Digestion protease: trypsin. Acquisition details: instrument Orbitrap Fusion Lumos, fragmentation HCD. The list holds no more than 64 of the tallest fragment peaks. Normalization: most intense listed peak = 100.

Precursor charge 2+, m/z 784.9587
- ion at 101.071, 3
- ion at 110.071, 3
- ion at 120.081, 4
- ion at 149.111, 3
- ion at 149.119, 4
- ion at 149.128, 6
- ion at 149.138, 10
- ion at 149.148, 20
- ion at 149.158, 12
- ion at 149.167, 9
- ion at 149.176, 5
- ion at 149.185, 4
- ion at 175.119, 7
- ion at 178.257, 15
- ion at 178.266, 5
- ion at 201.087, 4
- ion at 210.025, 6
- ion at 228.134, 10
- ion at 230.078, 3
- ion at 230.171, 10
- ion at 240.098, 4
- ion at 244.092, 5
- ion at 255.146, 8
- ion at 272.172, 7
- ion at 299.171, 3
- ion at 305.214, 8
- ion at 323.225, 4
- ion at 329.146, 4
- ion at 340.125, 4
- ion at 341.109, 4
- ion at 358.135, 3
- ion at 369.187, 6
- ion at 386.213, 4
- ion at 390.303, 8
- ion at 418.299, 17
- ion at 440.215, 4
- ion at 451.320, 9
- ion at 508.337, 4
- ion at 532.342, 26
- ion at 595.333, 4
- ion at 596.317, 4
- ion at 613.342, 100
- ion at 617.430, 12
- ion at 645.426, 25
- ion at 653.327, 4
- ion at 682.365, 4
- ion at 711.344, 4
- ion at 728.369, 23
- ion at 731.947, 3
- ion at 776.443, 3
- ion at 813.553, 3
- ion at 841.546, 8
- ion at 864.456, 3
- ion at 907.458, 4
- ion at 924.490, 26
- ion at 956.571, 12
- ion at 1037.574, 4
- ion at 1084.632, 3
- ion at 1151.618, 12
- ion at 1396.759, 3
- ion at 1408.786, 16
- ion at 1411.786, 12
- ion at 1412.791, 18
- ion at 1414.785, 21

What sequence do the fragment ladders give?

The precursor ion (m/z 784.9587, charge 2+) has a neutral mass of 1567.903 Da.

Series: y; read from: C-terminus; start: water plus a proton (19.018):
y1 175.119: +156.101 = R
y2 272.172: +97.053 = P
y3 386.213: +114.041 = N
y5 613.342: +227.129 = a gap consistent with A + R, or L/I + N, or Q + V
y6 728.369: +115.027 = a gap consistent with D
y8 924.490: +196.121 = a gap consistent with P + V
y9 1037.574: +113.084 = L/I
y10 1151.618: +114.044 = N
From: last y ion; to: whole peptide (MH+); difference: 417.29 = L/I with the terminal +304.21

Reading from the N-terminal end, the b series starts at a proton (1.007):
b1 418.299: +417.292 = L/I with the terminal +304.21
b2 532.342: +114.043 = N
b3 645.426: +113.084 = L/I
b5 841.546: +196.120 = a gap consistent with P + V
b6 956.571: +115.025 = a gap consistent with D
b7 1084.632: +128.061 = Q

Between the cleavages of b 1084.632 and y 386.213, by the precursor mass: 99.07 = V

So far the sequence reads [+304.2071]-LNL[196.120][115.025]QVNPR, with masses in place of the unread parts. L stands for leucine or isoleucine, which have the same mass.

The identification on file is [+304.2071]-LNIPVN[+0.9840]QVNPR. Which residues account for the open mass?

Gap 196.120 -> PV (196.121)
Gap 115.025 -> N[+0.9840] (115.027)
Peptide mass: 1567.901 Da (calculated).

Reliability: almost certain, 99%
Annotated peaks:
101.07 imm(Q)
175.12 y1
228.13 int(NI)
244.09 int(N[+0.9840]Q)
255.15 y2-NH3
272.17 y2
305.21 tag ion
369.19 y3-NH3
386.21 y3
390.30 a1
418.30 b1
440.22 int(PVN[+0.9840]Q)
532.34 b2
596.32 y5-NH3
613.34 y5
617.43 a3
645.43 b3
653.33 int(PVN[+0.9840]QVN)
711.34 y6-NH3
728.37 y6
776.44 parent-NH3++
813.55 a5
841.55 b5
907.46 y8-NH3
924.49 y8
956.57 b6
1037.57 y9
1084.63 b7
1151.62 y10